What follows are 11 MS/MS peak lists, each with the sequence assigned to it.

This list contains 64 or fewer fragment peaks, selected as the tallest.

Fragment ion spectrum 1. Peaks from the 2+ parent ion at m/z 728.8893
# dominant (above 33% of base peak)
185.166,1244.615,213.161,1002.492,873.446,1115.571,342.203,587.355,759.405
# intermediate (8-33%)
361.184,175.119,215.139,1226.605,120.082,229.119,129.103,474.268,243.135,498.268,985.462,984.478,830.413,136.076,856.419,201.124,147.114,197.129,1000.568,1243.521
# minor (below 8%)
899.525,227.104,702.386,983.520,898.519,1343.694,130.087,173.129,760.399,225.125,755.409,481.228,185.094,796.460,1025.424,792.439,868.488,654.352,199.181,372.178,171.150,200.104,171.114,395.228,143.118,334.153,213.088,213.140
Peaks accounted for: 175.119 [y(1)], 361.184 [y(3)], 474.268 [y(4)], 587.355 [y(5)], 702.386 [y(6)], 759.405 [y(7)], 873.446 [y(8)], 1002.492 [y(9)], 1115.571 [y(10)], 1244.615 [y(11)], 1343.694 [y(12)], 213.161 [b(2)], 342.203 [b(3)], 983.520 [b(9)], 856.419 [y(8)-NH3], 984.478 [y(9)-H2O], 985.462 [y(9)-NH3], 1226.605 [y(11)-H2O], 185.166 [a(2)], 143.118 [internal IG-CO], 171.114 [internal IG], 201.124 [internal VE-CO], 215.139 [internal EL-CO], 225.125 [internal EL-H2O], 229.119 [internal VE], 243.135 [internal EL], 372.178 [internal ELE]
Candidate sequences: {"IVELENGDLIGER": 0.99}
Mass error: +4.9 ppm
Bond coverage: 11 of 12
Source protein: Beta-glucosidase 42 (BGLU42, Q9FIW4)
Residues: 343-355
Species: Arabidopsis thaliana
Observed mass: 1455.764 Da

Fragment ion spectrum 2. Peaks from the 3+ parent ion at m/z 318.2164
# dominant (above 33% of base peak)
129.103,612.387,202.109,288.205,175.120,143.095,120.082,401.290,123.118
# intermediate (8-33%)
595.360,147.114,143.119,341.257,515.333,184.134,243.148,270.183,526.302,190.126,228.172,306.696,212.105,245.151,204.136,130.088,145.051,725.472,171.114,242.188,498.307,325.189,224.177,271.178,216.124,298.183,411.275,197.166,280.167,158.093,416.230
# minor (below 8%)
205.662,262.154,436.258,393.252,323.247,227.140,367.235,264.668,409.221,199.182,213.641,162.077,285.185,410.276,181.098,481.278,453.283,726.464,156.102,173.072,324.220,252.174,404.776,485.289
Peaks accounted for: 175.120 [y(1)], 288.205 [y(2)], 401.290 [y(3)], 515.333 [y(4)], 612.387 [y(5)], 306.696 [y(5)++], 725.472 [y(6)], 228.172 [b(2)], 341.257 [b(3)], 158.093 [y(1)-NH3], 271.178 [y(2)-NH3], 498.307 [y(4)-NH3], 595.360 [y(5)-NH3], 298.183 [y(5)-NH3++], 323.247 [b(3)-H2O], 324.220 [b(6)-H2O++], 325.189 [internal LPN], 453.283 [internal KLPN]
Candidate sequences: {"VKLPNLIR": 0.99}
Mass error: +4.6 ppm
Bond coverage: 6 of 7
Observed mass: 951.627 Da

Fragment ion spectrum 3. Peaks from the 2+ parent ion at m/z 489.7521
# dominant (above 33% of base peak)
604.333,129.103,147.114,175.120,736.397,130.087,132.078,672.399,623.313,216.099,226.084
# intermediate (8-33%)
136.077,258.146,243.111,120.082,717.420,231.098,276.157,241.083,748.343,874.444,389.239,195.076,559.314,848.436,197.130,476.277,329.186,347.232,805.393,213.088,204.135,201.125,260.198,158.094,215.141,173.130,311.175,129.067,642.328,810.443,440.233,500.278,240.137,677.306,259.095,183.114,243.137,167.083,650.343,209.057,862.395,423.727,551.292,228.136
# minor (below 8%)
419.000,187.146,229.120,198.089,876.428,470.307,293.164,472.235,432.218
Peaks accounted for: 147.114 [y(1)], 260.198 [y(2)], 347.232 [y(3)], 476.277 [y(4)], 623.313 [y(5)], 736.397 [y(6)], 243.111 [b(2)], 129.103 [y(1)-H2O], 130.087 [y(1)-NH3], 559.314 [y(5)-CH4SO], 672.399 [y(6)-CH4SO], 423.727 [y(7)-H2O++], 226.084 [b(2)-NH3]
Candidate sequences: {"NQLM(ox)ESLK": 0.99}
Mass error: +4.6 ppm
Bond coverage: 6 of 7
Observed mass: 977.490 Da

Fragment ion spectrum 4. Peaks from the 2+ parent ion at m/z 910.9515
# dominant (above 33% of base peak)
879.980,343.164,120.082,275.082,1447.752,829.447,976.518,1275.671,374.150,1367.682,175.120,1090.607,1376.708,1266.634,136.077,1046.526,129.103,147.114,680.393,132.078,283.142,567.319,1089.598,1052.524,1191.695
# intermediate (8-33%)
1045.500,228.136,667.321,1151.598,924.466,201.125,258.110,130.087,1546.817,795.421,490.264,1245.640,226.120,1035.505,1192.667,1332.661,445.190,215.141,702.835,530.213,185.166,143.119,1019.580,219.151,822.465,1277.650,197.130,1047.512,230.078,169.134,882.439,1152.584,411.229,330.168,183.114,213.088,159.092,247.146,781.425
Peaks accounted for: 175.120 [y(1)], 490.264 [y(4)], 829.447 [y(7)], 976.518 [y(8)], 1089.598 [y(9)], 1275.671 [y(11)], 1376.708 [y(12)], 1447.752 [y(13)], 1546.817 [y(14)], 275.082 [b(2)], 374.150 [b(3)], 445.190 [b(4)], 330.168 [internal LES], 120.082 [immonium F], 1090.607 [y(9) isotope]
Candidate sequences: {"NC(cam)VATGEIFPLESEVR": 0.99}
Mass error: +6.0 ppm
Bond coverage: 9 of 15
Observed mass: 1819.888 Da

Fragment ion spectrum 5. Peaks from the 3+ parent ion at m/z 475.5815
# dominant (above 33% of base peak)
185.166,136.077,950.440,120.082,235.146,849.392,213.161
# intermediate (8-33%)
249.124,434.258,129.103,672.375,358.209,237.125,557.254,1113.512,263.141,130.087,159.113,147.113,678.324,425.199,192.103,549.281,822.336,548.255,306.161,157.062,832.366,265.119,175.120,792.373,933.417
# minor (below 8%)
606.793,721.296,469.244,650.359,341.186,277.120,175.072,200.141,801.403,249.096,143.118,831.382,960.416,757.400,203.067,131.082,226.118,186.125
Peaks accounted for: 147.113 [y(1)], 434.258 [y(3)], 549.281 [y(4)], 678.324 [y(5)], 792.373 [y(6)], 849.392 [y(7)], 425.199 [y(7)++], 950.440 [y(8)], 1113.512 [y(9)], 557.254 [y(9)++], 606.793 [y(10)++], 213.161 [b(2)], 129.103 [y(1)-H2O], 130.087 [y(1)-NH3], 831.382 [y(7)-H2O], 832.366 [y(7)-NH3], 933.417 [y(8)-NH3], 548.255 [y(9)-H2O++], 185.166 [a(2)], 235.146 [internal VY-CO], 237.125 [internal YT-CO], 263.141 [internal VY], 265.119 [internal YT], 136.077 [immonium Y]
Candidate sequences: {"VLVYTGNEDMRK": 0.99}
Mass error: +6.8 ppm
Bond coverage: 9 of 11
Source protein: Protein disulfide isomerase-like 1-3 (PDIL1-3, Q8VX13)
Residues: 387-398
Species: Arabidopsis thaliana
Observed mass: 1423.723 Da

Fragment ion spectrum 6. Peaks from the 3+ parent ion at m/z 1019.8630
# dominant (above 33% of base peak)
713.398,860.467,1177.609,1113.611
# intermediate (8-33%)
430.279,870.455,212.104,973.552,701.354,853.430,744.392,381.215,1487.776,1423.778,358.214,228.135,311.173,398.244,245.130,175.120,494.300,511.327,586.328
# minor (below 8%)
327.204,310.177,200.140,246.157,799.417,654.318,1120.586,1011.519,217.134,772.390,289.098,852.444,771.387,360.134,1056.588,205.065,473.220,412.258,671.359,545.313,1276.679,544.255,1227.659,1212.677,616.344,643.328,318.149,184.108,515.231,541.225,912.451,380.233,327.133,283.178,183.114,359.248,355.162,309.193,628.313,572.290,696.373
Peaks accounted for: 175.120 [y(1)], 246.157 [y(2)], 430.279 [y(4)], 545.313 [y(5)], 616.344 [y(6)], 713.398 [y(7)], 860.467 [y(8)], 973.552 [y(9)], 1120.586 [y(10)], 1177.609 [y(11)], 1276.679 [y(12)], 1487.776 [y(14)], 744.392 [y(14)++], 228.135 [b(2)], 327.204 [b(3)], 398.244 [b(4)], 511.327 [b(5)], 671.359 [b(6)], 799.417 [b(7)], 870.455 [b(8)], 1227.659 [b(11)], 696.373 [y(7)-NH3], 1056.588 [y(10)-CH4SO], 1113.611 [y(11)-CH4SO], 1212.677 [y(12)-CH4SO], 1423.778 [y(14)-CH4SO], 309.193 [b(3)-H2O], 310.177 [b(3)-NH3], 380.233 [b(4)-H2O], 381.215 [b(4)-NH3], 494.300 [b(5)-NH3], 852.444 [b(8)-H2O], 853.430 [b(8)-NH3], 200.140 [a(2)], 184.108 [internal PN-CO], 205.065 [internal GM(ox)], 212.104 [internal PN], 217.134 [internal PF-CO], 245.130 [internal PF], 289.098 [internal C(cam)Q], 311.173 [internal PNV], 318.149 [internal GM(ox)L], 327.133 [internal DPN], 355.162 [internal PADA], 358.214 [internal PFL], 360.134 [internal C(cam)QA], 473.220 [internal ALC(cam)Q], 515.231 [internal PNVGM(ox)], 586.328 [internal PFLLD], 628.313 [internal PNVGM(ox)L], 701.354 [internal PFLLDD]
Candidate sequences: {"QVVALC(cam)QAPFLLDDPNVGM(ox)LFPADAIAR": 0.99}
Mass error: +6.8 ppm
Bond coverage: 20 of 27
Source protein: Glutamate--glyoxylate aminotransferase 1 (GGAT1, Q9LR30)
Residues: 61-88
Species: Arabidopsis thaliana
Observed mass: 3056.567 Da

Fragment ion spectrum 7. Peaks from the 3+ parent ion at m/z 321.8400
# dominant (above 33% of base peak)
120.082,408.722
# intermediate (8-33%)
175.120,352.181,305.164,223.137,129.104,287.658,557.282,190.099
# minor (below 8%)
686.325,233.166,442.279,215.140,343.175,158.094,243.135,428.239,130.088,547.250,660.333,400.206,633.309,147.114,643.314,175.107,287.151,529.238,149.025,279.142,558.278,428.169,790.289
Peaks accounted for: 175.120 [y(1)], 223.137 [y(3)++], 287.658 [y(4)++], 352.181 [y(5)++], 408.722 [y(6)++], 158.094 [y(1)-NH3], 428.239 [y(3)-NH3], 557.282 [y(4)-NH3], 279.142 [y(4)-NH3++], 686.325 [y(5)-NH3], 343.175 [y(5)-H2O++], 400.206 [y(6)-NH3++], 233.166 [a(2)], 215.140 [internal LE-CO], 243.135 [internal LE], 529.238 [internal EENR], 120.082 [immonium F]
Candidate sequences: {"FLEENRR": 0.99}
Mass error: +5.0 ppm
Bond coverage: 5 of 6
Observed mass: 962.498 Da

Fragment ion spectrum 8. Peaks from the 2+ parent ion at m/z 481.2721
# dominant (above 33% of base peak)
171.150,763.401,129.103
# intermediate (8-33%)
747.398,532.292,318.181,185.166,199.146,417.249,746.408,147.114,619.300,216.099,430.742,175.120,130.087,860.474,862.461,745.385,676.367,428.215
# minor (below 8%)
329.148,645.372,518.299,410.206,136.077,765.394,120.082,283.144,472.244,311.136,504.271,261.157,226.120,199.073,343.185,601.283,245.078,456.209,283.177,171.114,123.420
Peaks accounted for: 147.114 [y(1)], 261.157 [y(2)], 318.181 [y(3)], 417.249 [y(4)], 518.299 [y(5)], 676.367 [y(7)], 763.401 [y(8)], 199.146 [b(2)], 129.103 [y(1)-H2O], 130.087 [y(1)-NH3], 745.385 [y(8)-H2O], 171.150 [a(2)]
Candidate sequences: {"VVSGTTVGNK": 0.99}
Mass error: +5.9 ppm
Bond coverage: 7 of 9
Observed mass: 960.530 Da

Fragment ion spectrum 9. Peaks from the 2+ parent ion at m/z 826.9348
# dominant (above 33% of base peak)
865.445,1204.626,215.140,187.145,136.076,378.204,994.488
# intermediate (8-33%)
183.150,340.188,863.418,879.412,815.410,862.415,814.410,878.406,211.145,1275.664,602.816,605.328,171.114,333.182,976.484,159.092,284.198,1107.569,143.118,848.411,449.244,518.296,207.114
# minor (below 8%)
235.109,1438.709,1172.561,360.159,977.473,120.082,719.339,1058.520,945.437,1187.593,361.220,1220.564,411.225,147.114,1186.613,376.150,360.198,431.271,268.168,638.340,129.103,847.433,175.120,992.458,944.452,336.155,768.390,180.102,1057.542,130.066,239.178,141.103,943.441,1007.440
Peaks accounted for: 147.114 [y(1)], 518.296 [y(5)], 605.328 [y(6)], 768.390 [y(7)], 865.445 [y(8)], 994.488 [y(9)], 1107.569 [y(10)], 1204.626 [y(11)], 602.816 [y(11)++], 1275.664 [y(12)], 638.340 [y(12)++], 215.140 [b(2)], 378.204 [b(3)], 449.244 [b(4)], 129.103 [y(1)-H2O], 847.433 [y(8)-H2O], 848.411 [y(8)-NH3], 976.484 [y(9)-H2O], 1186.613 [y(11)-H2O], 1187.593 [y(11)-NH3], 187.145 [a(2)], 183.150 [internal PI-CO], 207.114 [internal YA-CO], 211.145 [internal PI], 235.109 [internal YA], 340.188 [internal PIE], 411.225 [internal APIE], 136.076 [immonium Y]
Candidate sequences: {"TLYAPIEPYSSGNLK": 0.99}
Mass error: +5.6 ppm
Bond coverage: 10 of 14
Observed mass: 1651.855 Da

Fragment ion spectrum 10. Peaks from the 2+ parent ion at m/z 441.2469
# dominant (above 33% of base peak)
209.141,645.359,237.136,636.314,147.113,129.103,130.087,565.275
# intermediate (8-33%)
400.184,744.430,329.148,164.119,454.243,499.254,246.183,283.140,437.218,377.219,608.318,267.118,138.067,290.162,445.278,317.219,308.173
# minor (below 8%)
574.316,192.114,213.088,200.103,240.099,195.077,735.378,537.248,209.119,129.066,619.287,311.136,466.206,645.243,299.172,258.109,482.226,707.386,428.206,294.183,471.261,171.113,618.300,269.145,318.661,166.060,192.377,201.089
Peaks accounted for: 147.113 [y(1)], 246.183 [y(2)], 317.219 [y(3)], 445.278 [y(4)], 574.316 [y(5)], 645.359 [y(6)], 744.430 [y(7)], 237.136 [b(2)], 308.173 [b(3)], 437.218 [b(4)], 565.275 [b(5)], 283.140 [b(5)++], 636.314 [b(6)], 318.661 [b(6)++], 735.378 [b(7)], 129.103 [y(1)-H2O], 130.087 [y(1)-NH3], 290.162 [b(3)-H2O], 618.300 [b(6)-H2O], 619.287 [b(6)-NH3], 209.141 [a(2)], 608.318 [a(6)], 707.386 [a(7)], 171.113 [internal VA], 200.103 [internal QA], 201.089 [internal AE], 240.099 [internal EQ-H2O], 258.109 [internal EQ], 299.172 [internal QAV], 311.136 [internal AEQ-H2O], 329.148 [internal AEQ], 400.184 [internal AEQA]
Candidate sequences: {"HVAEQAVK": 0.99}
Mass error: +2.9 ppm
Bond coverage: 7 of 7
Observed mass: 880.479 Da

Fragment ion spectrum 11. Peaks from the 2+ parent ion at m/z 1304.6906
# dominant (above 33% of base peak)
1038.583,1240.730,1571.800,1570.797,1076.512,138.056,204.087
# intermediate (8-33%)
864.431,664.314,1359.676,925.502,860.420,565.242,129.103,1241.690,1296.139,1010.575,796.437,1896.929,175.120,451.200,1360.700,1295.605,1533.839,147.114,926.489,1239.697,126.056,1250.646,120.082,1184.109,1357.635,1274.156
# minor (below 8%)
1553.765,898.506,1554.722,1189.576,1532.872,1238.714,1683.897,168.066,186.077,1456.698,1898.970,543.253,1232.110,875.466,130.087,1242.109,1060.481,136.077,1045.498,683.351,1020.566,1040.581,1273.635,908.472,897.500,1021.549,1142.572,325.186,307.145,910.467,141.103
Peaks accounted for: 147.114 [y(1)], 307.145 [y(2)], 451.200 [y(4)], 565.242 [y(5)], 664.314 [y(6)], 864.431 [y(8)], 1076.512 [y(10)], 1570.797 [y(15)], 1683.897 [y(16)], 925.502 [b(8)], 1038.583 [b(9)], 1532.872 [b(14)], 129.103 [y(1)-H2O], 130.087 [y(1)-NH3], 1553.765 [y(15)-NH3], 908.472 [b(8)-NH3], 1020.566 [b(9)-H2O], 1021.549 [b(9)-NH3], 897.500 [a(8)], 120.082 [immonium F], 1571.800 [y(15) isotope]
Candidate sequences: {"KNPLFSTHIPNGLLPDSIVNSGC(cam)K": 0.90}
Mass error: +7.2 ppm
Bond coverage: 9 of 23
Observed mass: 2607.367 Da

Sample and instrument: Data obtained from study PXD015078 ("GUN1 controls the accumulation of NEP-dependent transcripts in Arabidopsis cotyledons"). Sample organism: Arabidopsis thaliana. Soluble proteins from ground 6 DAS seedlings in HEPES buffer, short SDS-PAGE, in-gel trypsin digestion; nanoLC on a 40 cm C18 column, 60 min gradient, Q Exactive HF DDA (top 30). Digestion of the proteins employed trypsin.